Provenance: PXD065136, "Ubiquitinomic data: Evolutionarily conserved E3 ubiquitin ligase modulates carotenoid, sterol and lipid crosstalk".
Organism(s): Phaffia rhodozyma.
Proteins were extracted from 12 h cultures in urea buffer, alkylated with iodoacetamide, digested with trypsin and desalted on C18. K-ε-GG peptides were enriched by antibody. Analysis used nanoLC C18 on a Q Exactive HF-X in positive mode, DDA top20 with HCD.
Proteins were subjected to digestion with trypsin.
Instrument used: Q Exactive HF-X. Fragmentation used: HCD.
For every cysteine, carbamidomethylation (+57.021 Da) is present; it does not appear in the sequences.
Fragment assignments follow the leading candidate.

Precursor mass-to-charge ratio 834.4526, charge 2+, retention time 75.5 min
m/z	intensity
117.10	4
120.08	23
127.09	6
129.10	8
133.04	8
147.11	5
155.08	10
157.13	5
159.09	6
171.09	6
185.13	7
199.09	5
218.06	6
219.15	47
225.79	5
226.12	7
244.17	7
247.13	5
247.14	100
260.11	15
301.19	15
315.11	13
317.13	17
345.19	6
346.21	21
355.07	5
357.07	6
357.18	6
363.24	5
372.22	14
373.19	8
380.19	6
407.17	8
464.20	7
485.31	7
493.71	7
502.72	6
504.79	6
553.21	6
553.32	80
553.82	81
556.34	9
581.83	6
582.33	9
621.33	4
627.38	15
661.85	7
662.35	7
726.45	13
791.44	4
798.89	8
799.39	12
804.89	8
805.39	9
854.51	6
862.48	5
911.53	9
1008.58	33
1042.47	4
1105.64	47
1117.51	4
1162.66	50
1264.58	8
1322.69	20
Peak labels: 147.11 = y1 +K, 244.17 = y2 +P, 301.19 = y3 +G, 372.22 = y4 +A, 485.31 = y5 +I, 556.34 = y6 +A, 627.38 = y7 +A, 726.45 = y8 +V, 854.51 = y9 +Q, 911.53 = y10 +G, 1008.58 = y11 +P, 504.79 = y11++, 1105.64 = y12 +P, 553.32 = y12++, 1162.66 = y13 +G, 581.83 = y13++, 1322.69 = y14 +C, 661.85 = y14++, 247.14 = b2 +VF, 346.21 = b3 +V, 129.10 = y1-H2O, 219.15 = a2, 127.09 = int GP-CO, 155.08 = int GP, 157.13 = int AI-CO, 185.13 = int AI, 218.06 = int CG, 226.12 = int AGP, 260.11 = int VC, 315.11 = int CGP, 317.13 = int VCG, 380.19 = int PPGQ, 407.17 = int FVC, 464.20 = int FVCG, 120.08 = immonium F, 133.04 = immonium C(cam), 553.82 = y12++ isotope, 662.35 = y14++ isotope
Interpretation: VFVCGPPGQVAAIAGPK - confident
Molecular formula: C76H122N20O20S
Monoisotopic mass: 1666.8865 Da
Mass error: +2.5 ppm
Matched intensity: 82%
Order not shown by the fragments: V1-F2